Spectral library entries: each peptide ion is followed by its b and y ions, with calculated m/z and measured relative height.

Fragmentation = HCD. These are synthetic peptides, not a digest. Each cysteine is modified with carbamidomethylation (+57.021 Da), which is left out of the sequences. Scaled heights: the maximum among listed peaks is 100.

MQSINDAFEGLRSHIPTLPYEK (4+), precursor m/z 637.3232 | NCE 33
147.113 17 y1
260.106 45 b2
276.155 10 y2
347.138 14 b3
424.232 56 y7 2+
439.219 5 y3
536.271 81 y4
649.356 22 y5
689.292 3 b6
696.357 3 y18 3+
750.403 19 y6
755.922 18 y13 2+
763.062 5 y20 3+
793.873 10 b14 2+
820.444 15 y14 2+
847.456 100 y7
850.415 6 b15 2+
893.978 19 y15 2+
929.497 13 y16 2+
987.010 11 y17 2+
1044.031 31 y18 2+

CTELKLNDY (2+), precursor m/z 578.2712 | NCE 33
182.081 100 y1
262.086 24 b2
297.108 23 y2
391.128 28 b3
411.151 4 y3
487.734 7 b8 2+
504.212 13 b4
524.235 3 y4
632.307 7 b5
652.330 27 y5
745.391 14 b6
765.414 26 y6
859.434 10 b7
894.457 36 y7
974.461 10 b8
995.504 8 y8

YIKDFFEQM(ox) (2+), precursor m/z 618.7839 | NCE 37
166.053 100 y1
277.155 9 b2
294.112 15 y2
405.250 1 b3
407.710 1 b6 2+
423.154 1 y3
472.232 1 b7 2+
520.277 17 b4
536.261 1 b8 2+
570.223 2 y4
717.291 1 y5
814.413 4 b6
960.413 5 y7
1071.515 1 b8
1073.497 1 y8

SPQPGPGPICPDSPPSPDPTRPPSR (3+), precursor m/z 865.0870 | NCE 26
175.119 2 y1
185.092 6 b2
313.151 13 b3
405.733 36 y7 2+
410.203 3 b4
456.257 5 y4
467.225 7 b5
511.773 2 y9 2+
621.299 2 b7
652.341 7 y12 2+
695.857 30 y13 2+
801.897 18 y15 2+
810.458 12 y7
831.436 2 b9
881.912 15 y16 2+
986.981 12 y18 2+
991.467 2 b10
1015.492 4 y19 2+
1064.018 18 y20 2+
1092.529 15 y21 2+
1141.055 100 y22 2+
1203.546 6 b12
1205.084 4 y23 2+
1206.623 2 y11
1390.707 3 y13
1783.796 2 b18

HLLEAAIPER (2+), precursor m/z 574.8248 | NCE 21
175.119 4 y1
251.150 100 b2
364.234 17 b3
401.214 21 y3
493.277 13 b4
506.295 2 y9 2+
514.298 8 y4
564.314 10 b5
585.336 12 y5
635.351 8 b6
656.373 17 y6
748.435 14 b7
785.415 27 y7
898.499 90 y8
974.531 3 b9
1011.583 17 y9